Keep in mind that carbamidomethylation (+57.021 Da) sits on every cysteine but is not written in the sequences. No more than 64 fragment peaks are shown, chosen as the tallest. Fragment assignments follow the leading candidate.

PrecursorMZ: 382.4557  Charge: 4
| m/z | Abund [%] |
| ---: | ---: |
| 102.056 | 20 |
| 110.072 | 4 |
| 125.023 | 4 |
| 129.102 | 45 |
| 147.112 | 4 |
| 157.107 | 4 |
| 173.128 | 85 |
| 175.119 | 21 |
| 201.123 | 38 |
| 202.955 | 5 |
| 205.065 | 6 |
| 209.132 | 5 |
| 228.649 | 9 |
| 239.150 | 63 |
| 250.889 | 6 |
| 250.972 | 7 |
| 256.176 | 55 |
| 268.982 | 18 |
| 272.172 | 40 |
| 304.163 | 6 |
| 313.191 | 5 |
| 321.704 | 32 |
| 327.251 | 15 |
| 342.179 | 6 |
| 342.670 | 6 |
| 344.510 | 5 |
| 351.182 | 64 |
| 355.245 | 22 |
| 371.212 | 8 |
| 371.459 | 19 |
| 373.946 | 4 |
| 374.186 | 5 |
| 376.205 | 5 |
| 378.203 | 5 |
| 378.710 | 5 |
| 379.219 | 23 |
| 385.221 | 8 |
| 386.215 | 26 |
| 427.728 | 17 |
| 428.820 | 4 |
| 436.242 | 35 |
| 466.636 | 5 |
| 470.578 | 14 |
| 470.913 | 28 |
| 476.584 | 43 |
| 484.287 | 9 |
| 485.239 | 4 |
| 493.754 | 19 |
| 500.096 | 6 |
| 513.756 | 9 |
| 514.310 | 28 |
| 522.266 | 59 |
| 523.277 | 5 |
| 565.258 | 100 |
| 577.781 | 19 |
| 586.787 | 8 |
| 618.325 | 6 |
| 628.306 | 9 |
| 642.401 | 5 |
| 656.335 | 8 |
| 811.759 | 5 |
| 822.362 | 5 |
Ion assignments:
b2-NH3	239.15
y9^2+	522.27
b2	256.18
y12^3+	476.58
y2	272.17
y7^2+	436.24
y5^2+	321.70
y4	514.31
y3	386.22
y6^2+	379.22
b3	355.25
y1	175.12
immonium E	102.06
y10-H2O^2+	577.78
y8^2+	493.75
y7-NH3^2+	427.73
a3	327.25
b4	484.29
y9-NH3^2+	513.76
b6	656.34
y10^2+	586.79
RVE internal	385.22
y5	642.40
y5-NH3^2+	313.19
parent-NH3^4+	378.20
y8-NH3^2+	485.24
y1-H2O	157.11
First choice: VRVEGDNDKKNPR [very high, 99%]
Modifications: none
Elemental formula: C62H107N23O22
Calculated monoisotopic mass: 1525.7961 Da
Bonds covered: 12 of 12
Protein: RNA-binding protein FXR2 (FXR2, P51116)
Residues: 326-338
Measured neutral mass: 1525.794 Da

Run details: Sample origin: Homo sapiens. Digestion protease: trypsin. How were the ions fragmented? By HCD.